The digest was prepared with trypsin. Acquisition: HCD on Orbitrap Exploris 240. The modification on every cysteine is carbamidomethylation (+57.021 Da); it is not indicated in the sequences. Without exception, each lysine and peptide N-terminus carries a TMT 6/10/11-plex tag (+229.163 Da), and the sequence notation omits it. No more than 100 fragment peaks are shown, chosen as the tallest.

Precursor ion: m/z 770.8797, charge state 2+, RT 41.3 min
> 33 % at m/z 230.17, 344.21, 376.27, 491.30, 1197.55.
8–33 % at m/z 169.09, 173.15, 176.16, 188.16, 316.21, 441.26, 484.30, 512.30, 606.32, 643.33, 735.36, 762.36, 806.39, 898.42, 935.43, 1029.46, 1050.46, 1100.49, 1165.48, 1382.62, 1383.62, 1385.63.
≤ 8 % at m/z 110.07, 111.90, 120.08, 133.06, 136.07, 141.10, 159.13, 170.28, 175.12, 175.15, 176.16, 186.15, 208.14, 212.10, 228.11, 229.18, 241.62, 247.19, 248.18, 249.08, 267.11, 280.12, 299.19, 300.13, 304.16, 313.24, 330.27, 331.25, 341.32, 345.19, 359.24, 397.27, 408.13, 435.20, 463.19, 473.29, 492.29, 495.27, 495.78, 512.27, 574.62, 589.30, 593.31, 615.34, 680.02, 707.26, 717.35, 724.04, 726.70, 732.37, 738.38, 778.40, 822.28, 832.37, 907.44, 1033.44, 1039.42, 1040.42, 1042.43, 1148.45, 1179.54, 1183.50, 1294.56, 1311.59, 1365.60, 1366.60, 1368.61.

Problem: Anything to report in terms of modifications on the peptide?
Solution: Yes. Reportable: deamidation on N7.

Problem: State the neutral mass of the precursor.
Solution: Take the m/z, subtract 1.00728, multiply what remains by 2, and you get 1539.745 Da.

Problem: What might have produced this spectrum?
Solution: NPAMYEN[+0.9840]DK [0.99]

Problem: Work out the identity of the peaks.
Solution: {"376.27": "y1", "491.30": "y2", "606.32": "y3", "735.36": "y4", "898.42": "y5", "1029.46": "y6", "1100.49": "y7", "1197.55": "y8", "344.21": "b1", "441.26": "b2", "512.30": "b3", "643.33": "b4", "806.39": "b5", "935.43": "b6", "1050.46": "b7", "1165.48": "b8", "359.24": "y1-NH3", "473.29": "y2-H2O", "589.30": "y3-NH3", "717.35": "y4-H2O", "1179.54": "y8-H2O", "495.27": "b3-NH3", "1033.44": "b7-NH3", "1148.45": "b8-NH3", "316.21": "a1", "484.30": "a3", "615.34": "a4", "778.40": "a5", "907.44": "a6", "762.36": "precursor-NH3²⁺", "141.10": "PA-CO internal", "169.09": "PA internal", "300.13": "PAM internal", "408.13": "YEN[+0.9840] internal", "463.19": "PAMY internal", "707.26": "PAMYEN[+0.9840] internal", "136.07": "Y immonium", "230.17": "cleaved tag"}

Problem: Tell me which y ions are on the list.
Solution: y1, y2, y3, y4, y5, y6, y7 and y8.

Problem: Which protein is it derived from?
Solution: Cytochrome b-c1 complex subunit 8 (Uqcrq, Q9CQ69), residues 74 to 82.

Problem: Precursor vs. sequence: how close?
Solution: The mass error is -12.7 ppm, as the calculated m/z is 770.8895.

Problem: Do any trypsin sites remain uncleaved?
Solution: There are none.